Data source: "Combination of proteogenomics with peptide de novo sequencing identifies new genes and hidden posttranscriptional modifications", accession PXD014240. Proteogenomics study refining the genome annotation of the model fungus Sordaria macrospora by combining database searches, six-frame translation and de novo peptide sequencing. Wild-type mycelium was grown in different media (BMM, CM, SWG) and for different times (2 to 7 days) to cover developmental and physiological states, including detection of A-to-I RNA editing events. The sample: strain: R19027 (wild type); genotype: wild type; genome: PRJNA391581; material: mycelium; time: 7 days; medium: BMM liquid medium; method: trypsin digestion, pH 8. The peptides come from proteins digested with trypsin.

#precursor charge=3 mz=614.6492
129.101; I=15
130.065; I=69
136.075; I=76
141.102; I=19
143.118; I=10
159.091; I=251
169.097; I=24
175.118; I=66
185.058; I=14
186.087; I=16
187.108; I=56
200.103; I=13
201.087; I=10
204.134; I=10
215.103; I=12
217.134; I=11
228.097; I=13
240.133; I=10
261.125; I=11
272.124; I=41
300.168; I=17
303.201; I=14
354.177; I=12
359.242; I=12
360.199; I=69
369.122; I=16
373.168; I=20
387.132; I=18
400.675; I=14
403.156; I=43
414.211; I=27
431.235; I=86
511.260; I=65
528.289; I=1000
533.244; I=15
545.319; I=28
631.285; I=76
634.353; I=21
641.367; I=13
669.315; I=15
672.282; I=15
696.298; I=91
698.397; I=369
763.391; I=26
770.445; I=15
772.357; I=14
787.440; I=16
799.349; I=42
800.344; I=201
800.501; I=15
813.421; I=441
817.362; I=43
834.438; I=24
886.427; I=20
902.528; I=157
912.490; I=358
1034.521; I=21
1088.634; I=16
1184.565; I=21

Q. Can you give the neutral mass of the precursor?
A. A neutral mass of 1840.926 Da follows from (m/z − 1.00728) × 3.

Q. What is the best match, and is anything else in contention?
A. QGMSLNWLVDGLPAGQR
Assignment confidence: 99%
Alternative assignments: none found

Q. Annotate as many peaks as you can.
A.
528.289	y5
813.421	y8
698.397	y7
912.490	y9
159.091	immonium W
800.344	b7-NH3
431.235	y4
631.285	b6
360.199	y3
175.118	y1
511.260	y5-NH3
187.108	VD-CO internal
817.362	b7
799.349	b7-H2O
272.124	VDG internal
414.211	y4-NH3
169.097	PA internal
141.102	PA-CO internal
387.132	b4-NH3
186.087	b2
641.367	y6
354.177	PAGQ internal
215.103	VD internal

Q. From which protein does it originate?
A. Transmembrane 9 superfamily member (SMACR_03025, A0A8S8ZL13), residues 134 to 150.

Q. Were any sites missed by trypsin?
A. No, none.

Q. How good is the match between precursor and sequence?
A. We calculate m/z 614.6491, so the error is +0.2 ppm.